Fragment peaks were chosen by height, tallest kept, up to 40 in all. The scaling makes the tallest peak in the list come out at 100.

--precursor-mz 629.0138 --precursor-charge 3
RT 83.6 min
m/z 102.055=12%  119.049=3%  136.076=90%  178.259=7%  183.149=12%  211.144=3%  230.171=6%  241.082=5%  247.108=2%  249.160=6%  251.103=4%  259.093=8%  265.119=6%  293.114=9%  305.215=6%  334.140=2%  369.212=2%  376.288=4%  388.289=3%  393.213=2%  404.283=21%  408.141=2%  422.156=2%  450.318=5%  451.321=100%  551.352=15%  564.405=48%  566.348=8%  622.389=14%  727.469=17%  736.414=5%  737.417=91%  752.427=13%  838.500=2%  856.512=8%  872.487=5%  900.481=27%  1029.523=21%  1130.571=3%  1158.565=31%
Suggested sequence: (tmtpro)-VFADYEEYIK(tmtpro) (prob. 0.99)
Mods: a TMTpro tag on the N-terminus and a TMTpro tag on K10
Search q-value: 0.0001
Residues whose order the peaks leave open: none
Fragment matches:
  102.055 immonium E
  136.076 immonium Y
  241.082 int. EE-18
  259.093 int. EE
  265.119 int. YE-28
  293.114 int. YE
  305.215 whole tag
  334.140 int. FAD
  376.288 a1
  404.283 b1
  408.141 int. DYE
  422.156 int. YEE
  451.321 y1
  551.352 b2
  564.405 y2
  622.389 b3
  727.469 y3
  737.417 b4
  838.500 y4-18
  856.512 y4
  872.487 a5
  900.481 b5
  1029.523 b6
  1130.571 a7
  1158.565 b7

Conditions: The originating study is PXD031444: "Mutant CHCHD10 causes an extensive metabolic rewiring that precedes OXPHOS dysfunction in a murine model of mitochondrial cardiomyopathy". The sample comes from Mus musculus. The sample: material: heart. Peptides were generated by digestion with trypsin. Acquisition: HCD on Orbitrap Fusion Lumos.